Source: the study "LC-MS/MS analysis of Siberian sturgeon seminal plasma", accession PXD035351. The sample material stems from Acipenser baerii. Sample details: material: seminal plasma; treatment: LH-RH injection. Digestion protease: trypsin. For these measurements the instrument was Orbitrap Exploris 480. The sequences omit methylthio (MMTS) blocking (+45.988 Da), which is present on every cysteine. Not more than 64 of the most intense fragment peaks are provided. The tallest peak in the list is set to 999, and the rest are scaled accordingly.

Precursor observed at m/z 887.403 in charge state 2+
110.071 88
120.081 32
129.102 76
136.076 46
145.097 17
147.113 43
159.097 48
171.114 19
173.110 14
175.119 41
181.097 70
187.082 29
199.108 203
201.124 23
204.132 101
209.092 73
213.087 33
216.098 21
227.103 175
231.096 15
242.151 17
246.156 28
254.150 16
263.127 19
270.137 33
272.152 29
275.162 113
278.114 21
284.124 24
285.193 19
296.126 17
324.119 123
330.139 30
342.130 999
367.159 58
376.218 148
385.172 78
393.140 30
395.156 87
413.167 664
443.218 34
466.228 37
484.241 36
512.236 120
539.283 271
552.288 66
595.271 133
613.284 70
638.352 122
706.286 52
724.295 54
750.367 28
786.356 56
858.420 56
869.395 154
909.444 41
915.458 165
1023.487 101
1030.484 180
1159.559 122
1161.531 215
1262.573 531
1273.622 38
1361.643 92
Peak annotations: y1 +K 147.11, y2 +G 204.13, y4 +TA 376.22, y5 +Y 539.28, y6 +V 638.35, y9 +GGY 915.46, y10 +D 1030.48, y11 +M 1161.53, y12 +T 1262.57, y13 +V 1361.64, b2 +(+26.02)-EA 227.10, b3 +D 342.13, b4 +A 413.17, b5 +V 512.24, b6 +T 613.28, y1-H2O 129.10, b2-H2O 209.09, b3-H2O 324.12, b4-H2O 395.16, b6-H2O 595.27, a2 199.11, a4 385.17, a5 484.24, int AV 171.11, int VT 201.12, int GGY 278.11, int DGGY 393.14, immonium Y 136.08
Interpretation: (+26.02)-EADAVTMDGGYVYTAGK
ID confidence: good, 90%
Close rivals: nothing close
PTMs: an acetaldehyde adduct on the N-terminus | Theoretical neutral mass: 1772.7927 Da | Matched intensity: 75% | Bonds covered: 12 of 16 | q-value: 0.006 | Precursor neutral mass: 1772.791 Da